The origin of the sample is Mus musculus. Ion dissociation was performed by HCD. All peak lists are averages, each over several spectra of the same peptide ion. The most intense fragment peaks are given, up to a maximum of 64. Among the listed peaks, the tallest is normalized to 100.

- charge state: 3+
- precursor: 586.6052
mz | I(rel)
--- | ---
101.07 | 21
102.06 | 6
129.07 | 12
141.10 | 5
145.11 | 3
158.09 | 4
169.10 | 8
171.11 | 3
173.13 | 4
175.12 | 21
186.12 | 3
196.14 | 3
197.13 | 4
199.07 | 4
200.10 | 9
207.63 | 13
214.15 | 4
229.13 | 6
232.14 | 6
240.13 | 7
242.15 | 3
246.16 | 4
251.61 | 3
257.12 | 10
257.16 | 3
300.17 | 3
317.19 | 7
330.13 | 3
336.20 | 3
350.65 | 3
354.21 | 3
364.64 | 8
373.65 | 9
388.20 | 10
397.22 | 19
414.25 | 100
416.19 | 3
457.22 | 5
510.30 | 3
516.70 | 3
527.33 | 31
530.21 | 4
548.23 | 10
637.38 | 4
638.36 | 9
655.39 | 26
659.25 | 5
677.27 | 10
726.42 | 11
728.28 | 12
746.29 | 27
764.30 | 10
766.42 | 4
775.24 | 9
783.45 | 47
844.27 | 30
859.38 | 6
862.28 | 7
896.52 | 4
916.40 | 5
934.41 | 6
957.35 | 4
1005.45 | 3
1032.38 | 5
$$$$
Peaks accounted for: 101.07 = immonium Q, 102.06 = immonium E, 129.07 = internal GA, 141.10 = internal PA-CO, 145.11 = tag ion, 158.09 = y1-NH3, 169.10 = internal PA, 171.11 = internal LG, 175.12 = y1, 200.10 = internal AQ, 207.63 = y4++, 214.15 = internal QL-CO, 229.13 = y2-NH3, 232.14 = b1, 240.13 = internal PAA, 242.15 = internal QL, 246.16 = y2, 257.12 = internal GAQ, 300.17 = y3-NH3, 317.19 = y3, 388.20 = b3-H3PO4, 397.22 = y4-NH3, 414.25 = y4, 510.30 = y5-NH3, 527.33 = y5, 548.23 = b4-H3PO4, 638.36 = y6-NH3, 655.39 = y6, 677.27 = b5-H3PO4, 726.42 = y7, 764.30 = b6-H3PO4, 766.42 = y8-NH3, 775.24 = b5, 783.45 = y8, 844.27 = b6-H2O, 862.28 = b6, 896.52 = y9, 934.41 = b8-H3PO4, 957.35 = b7-H2O, 1005.45 = b9-H3PO4, 1032.38 = b8
Match: [iTRAQ4plex]-SSS[Phospho]C[Carbamidomethyl]ESLGAQLPAAR
Match probability: 0.50
Other contenders: [iTRAQ4plex]-SS[Phospho]SC[Carbamidomethyl]ESLGAQLPAAR (prob. 0.45)
Source protein: Phosphatidylinositol-3,5-bisphosphate 3-phosphatase MTMR2 (Mtmr2, Q9Z2D1)
Position in protein: 4-18